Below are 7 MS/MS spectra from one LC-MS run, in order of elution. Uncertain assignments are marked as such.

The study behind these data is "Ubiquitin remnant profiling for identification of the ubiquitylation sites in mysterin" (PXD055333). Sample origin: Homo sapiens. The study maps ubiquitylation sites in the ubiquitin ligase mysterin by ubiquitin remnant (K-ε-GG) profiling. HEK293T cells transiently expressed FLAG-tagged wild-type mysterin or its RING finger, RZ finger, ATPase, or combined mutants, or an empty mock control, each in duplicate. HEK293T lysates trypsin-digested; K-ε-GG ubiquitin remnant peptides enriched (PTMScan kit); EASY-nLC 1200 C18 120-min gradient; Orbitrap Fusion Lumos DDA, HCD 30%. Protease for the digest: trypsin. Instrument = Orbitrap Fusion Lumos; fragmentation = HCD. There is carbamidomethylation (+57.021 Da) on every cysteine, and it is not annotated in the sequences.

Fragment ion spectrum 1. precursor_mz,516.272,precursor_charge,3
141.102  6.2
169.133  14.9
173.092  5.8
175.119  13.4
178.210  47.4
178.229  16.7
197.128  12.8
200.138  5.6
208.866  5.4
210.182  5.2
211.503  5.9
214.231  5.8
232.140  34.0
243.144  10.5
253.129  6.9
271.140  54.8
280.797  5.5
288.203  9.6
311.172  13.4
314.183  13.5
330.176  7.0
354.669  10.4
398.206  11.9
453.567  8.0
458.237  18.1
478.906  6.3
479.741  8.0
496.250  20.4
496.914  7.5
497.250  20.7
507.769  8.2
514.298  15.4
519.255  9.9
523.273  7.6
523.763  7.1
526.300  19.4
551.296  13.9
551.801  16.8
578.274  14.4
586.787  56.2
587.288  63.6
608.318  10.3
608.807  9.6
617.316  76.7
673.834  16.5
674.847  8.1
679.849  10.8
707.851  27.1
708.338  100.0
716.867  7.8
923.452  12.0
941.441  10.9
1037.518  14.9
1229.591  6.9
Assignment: AK[GG]PVNSKPDSAYR (high)
Mods: a diglycine remnant of ubiquitin on K2
Calculated monoisotopic mass: 1545.7900 Da
Fragment assignments: 708.338 (y6+); 617.316 (y11++); 496.250 (y4+); 526.300 (int PVNSK); 1037.518 (y9+); 314.183 (b2+); 175.119 (y1+); 311.172 (int PVN); 923.452 (y8+); 398.206 (int PVNS); 354.669 (y6++); 608.318 (y11-H2O++); 519.255 (y9++); 608.807 (y11-NH3++); 330.176 (int NSK)

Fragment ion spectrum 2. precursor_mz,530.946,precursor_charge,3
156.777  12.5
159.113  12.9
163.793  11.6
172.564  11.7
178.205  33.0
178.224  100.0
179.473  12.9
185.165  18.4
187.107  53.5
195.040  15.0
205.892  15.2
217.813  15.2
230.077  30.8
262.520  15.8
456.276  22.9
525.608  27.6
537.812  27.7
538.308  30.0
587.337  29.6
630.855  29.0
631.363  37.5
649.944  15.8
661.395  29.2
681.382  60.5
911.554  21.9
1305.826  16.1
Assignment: DNTSVYHISGK[GG]KK (low) or DNTSVYHISGKK[GG]K (very low) or DNTSVYHISGKKK[GG] (very low)
The site of the modification is ambiguous.
Fragment assignments, taking the likeliest candidate: 681.382 (y11++); 230.077 (b2+); 587.337 (y9++); 661.395 (y5+); 630.855 (y10++); 537.812 (y8++); 456.276 (y7++); 911.554 (y7+)

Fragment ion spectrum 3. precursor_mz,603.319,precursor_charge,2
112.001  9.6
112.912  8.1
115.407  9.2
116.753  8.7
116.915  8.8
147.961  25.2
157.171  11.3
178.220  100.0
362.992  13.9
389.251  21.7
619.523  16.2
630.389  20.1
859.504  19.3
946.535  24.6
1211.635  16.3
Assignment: GAMSTQQIK[GG]K (medium) or GAMSTQQIKK[GG] (very low)
The site of the modification is ambiguous.
Fragment assignments, taking the likeliest candidate: 946.535 (y7+); 389.251 (y2+); 630.389 (y4+); 859.504 (y6+)

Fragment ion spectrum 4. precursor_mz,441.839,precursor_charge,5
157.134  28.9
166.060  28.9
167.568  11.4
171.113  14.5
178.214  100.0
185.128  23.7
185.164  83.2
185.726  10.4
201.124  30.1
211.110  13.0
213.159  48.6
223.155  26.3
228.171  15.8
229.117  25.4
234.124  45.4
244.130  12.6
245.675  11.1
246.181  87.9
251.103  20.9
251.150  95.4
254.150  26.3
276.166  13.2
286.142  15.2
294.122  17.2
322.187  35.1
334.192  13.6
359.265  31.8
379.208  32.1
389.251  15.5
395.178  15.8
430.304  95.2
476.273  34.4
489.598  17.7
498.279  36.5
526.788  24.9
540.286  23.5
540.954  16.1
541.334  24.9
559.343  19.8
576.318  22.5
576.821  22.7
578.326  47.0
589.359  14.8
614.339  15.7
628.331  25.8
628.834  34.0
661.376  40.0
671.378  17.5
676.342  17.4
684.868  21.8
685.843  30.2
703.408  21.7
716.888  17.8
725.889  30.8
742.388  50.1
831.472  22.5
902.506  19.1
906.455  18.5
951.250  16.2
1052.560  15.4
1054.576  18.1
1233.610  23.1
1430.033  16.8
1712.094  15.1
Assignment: IHAGPITK[GG]HGEIDYEAIVK (high)
Mods: a diglycine remnant of ubiquitin on K8
Calculated monoisotopic mass: 2204.1590 Da
Fragment assignments: 251.150 (b2+); 430.304 (y4+); 246.181 (y2+); 742.388 (b13++); 322.187 (b3+); 628.834 (b11++ M+1); 379.208 (b4+); 359.265 (y3+); 223.155 (a2+); 628.331 (b11++); 526.788 (b9-NH3++); 541.334 (y5-H2O+); 540.286 (y9++); 684.868 (b12++); 559.343 (y5+); 228.171 (y2-H2O+); 1052.560 (b9-NH3+)

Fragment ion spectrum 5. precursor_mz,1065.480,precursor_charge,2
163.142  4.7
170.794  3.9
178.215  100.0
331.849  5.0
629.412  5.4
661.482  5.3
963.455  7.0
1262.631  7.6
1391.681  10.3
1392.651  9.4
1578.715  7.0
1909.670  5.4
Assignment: NSSTYWEGK[GG]ADMETLQR (low)
Fragment assignments: 1391.681 (y11+); 1262.631 (y10+); 963.455 (y8+)

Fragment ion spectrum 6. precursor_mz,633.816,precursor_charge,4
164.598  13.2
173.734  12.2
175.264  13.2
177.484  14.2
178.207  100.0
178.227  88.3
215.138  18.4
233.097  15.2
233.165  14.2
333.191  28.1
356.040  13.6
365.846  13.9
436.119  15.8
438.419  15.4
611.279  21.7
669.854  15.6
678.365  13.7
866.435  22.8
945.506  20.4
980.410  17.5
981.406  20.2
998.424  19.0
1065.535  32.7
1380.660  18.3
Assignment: LFHPEELK[GG]DVIVGNTDYDWK (low)
Fragment assignments: 333.191 (y2+); 866.435 (b7+); 611.279 (y4+); 981.406 (y8-NH3+); 998.424 (y8+); 980.410 (y8-H2O+); 233.165 (a2+)

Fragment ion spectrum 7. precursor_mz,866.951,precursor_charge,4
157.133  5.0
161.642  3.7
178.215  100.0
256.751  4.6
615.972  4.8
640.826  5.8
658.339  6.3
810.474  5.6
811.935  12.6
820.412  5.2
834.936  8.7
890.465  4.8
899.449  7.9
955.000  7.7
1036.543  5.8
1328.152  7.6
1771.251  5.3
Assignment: AIVGK[GG]NLPDEEIFQQLNQLNSLHQETIMK (low)
Fragment assignments: 834.936 (b14++); 1328.152 (y22++); 1036.543 (y17++); 640.826 (b11++); 810.474 (b7+); 157.133 (a2+); 890.465 (b15-NH3++)